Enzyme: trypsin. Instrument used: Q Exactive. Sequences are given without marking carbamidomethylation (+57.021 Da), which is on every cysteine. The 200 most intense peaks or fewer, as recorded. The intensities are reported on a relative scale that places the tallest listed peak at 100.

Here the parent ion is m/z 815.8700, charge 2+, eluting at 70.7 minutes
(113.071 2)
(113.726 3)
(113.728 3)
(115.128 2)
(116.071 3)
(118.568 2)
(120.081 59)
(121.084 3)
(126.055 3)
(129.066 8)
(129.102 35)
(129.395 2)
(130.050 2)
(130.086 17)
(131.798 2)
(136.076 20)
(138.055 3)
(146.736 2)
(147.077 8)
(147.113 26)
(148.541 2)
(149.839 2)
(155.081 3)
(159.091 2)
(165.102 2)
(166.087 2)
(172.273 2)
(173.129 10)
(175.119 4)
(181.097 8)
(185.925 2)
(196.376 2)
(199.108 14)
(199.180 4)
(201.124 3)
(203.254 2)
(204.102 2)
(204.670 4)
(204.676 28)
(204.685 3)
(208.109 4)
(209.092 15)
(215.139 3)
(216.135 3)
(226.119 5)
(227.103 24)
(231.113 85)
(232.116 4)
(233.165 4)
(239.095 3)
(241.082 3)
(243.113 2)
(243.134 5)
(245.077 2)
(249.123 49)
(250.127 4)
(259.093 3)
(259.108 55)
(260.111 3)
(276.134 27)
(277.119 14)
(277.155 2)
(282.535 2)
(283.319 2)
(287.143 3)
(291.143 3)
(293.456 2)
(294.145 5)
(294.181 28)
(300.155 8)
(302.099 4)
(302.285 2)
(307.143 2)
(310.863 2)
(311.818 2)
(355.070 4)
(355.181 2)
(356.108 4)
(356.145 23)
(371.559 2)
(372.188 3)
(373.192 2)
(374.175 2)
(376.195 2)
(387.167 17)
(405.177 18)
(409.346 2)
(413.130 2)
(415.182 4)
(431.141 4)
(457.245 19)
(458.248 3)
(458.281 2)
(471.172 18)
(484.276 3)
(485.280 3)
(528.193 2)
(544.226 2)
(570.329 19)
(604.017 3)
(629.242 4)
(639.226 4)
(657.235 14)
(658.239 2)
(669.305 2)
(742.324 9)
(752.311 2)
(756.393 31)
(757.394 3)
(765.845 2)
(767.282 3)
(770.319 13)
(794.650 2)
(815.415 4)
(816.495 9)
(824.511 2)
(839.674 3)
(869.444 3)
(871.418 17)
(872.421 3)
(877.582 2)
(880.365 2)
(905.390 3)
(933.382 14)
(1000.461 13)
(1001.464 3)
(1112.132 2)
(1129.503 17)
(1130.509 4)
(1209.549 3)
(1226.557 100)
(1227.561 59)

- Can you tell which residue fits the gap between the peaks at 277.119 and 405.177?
  The peaks are 128.058 apart, matching glutamine (Q) with residue mass 128.059.

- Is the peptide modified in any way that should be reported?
  The answer is no.

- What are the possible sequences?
  EFQPEEDGELYFK
ID confidence: 99%

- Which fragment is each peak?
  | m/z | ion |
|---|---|
| 120.08 | imm. F |
| 121.08 | imm. F 13C |
| 129.10 | y1-H2O |
| 130.09 | y1-NH3 |
| 136.08 | imm. Y |
| 147.11 | y1 |
| 199.11 | int(PE-CO) |
| 209.09 | int(PE-H2O) |
| 215.14 | int(EL-CO) |
| 226.12 | int(QP) |
| 227.10 | int(PE) |
| 241.08 | int(EE-H2O) |
| 243.13 | int(EL) |
| 245.08 | int(ED) |
| 249.12 | a2 |
| 250.13 | a2 13C |
| 259.09 | int(EE) |
| 259.11 | b2-H2O |
| 260.11 | b2-H2O 13C |
| 276.13 | int(FQ) |
| 277.12 | b2 |
| 277.16 | y2-NH3 |
| 294.18 | y2 |
| 300.16 | int(GEL) |
| 302.10 | int(EDG) |
| 356.15 | int(PEE) |
| 387.17 | b3-H2O |
| 405.18 | b3 |
| 415.18 | int(DGEL) |
| 431.14 | int(EEDG) |
| 457.25 | y3 |
| 458.25 | y3 13C |
| 471.17 | int(PEED) |
| 528.19 | int(PEEDG) |
| 570.33 | y4 |
| 657.24 | int(PEEDGE) |
| 658.24 | int(PEEDGE) 13C |
| 669.31 | y11-NH3 2+ |
| 756.39 | y6 |
| 757.39 | y6 13C |
| 871.42 | y7 |
| 872.42 | y7 13C |
| 1000.46 | y8 |
| 1001.46 | y8 13C |
| 1129.50 | y9 |
| 1130.51 | y9 13C |
| 1226.56 | y10 |
| 1227.56 | y10 13C |

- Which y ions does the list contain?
  y1, y2, y3, y4, y6, y7, y8, y9 and y10.

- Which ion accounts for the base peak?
  The ion observed at m/z 1226.557 is y10. It represents the last 10 residues (PEEDGELYFK), charge 1+.

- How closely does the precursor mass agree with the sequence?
  Referenced to the computed m/z of 815.8672, the error is +3.4 ppm.

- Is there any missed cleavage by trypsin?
  No missed cleavages.